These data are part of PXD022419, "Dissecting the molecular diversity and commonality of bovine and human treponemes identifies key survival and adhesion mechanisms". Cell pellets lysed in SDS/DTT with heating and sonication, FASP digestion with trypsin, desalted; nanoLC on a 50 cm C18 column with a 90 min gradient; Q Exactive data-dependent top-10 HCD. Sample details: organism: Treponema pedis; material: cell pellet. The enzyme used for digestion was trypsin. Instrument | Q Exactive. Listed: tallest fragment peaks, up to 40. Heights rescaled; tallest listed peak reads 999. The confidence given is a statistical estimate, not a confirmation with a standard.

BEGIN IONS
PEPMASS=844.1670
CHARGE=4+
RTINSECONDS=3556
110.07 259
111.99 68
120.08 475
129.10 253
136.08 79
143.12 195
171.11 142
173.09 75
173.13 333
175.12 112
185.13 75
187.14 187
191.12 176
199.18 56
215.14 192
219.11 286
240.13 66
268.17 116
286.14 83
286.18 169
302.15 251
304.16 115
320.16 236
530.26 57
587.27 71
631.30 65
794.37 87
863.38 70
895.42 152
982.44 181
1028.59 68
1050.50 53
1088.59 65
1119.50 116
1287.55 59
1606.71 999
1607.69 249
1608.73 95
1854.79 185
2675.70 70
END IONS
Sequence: FATLAVSLGDAETLIQHPASMTHSTYTPEER
Reliability: 90%
Mods: none | Elemental formula: C147H229N39O50S | Precursor mass error: +2.7 ppm | Intensity explained: 77% | Cleavages seen: 11 of 30 | Source protein: L-methionine gamma-lyase (megL, S5ZP67) | Precursor neutral mass: 3372.639 Da | Residues the ladder does not order: F1-A2, L4-H17, P18-T22, P28-E29
Fragment ions:
y1 175.12
y2 304.16
y4 530.26
y5 631.30
y6 794.37
y7 895.42
y8 982.44
y9 1119.50
y14 1606.71
b2 219.11
b3 320.16
y15-H2O^2 863.38
y16-NH3 1854.79
b3-H2O 302.15
a2 191.12
AV-CO internal 143.12
AV internal 171.11
AT internal 173.09
LA internal 185.13
TL-CO internal 187.14
TL internal 215.14
ATL-H2O internal 268.17
LGD internal 286.14
ATL internal 286.18
imm H 110.07
imm F 120.08
imm Y 136.08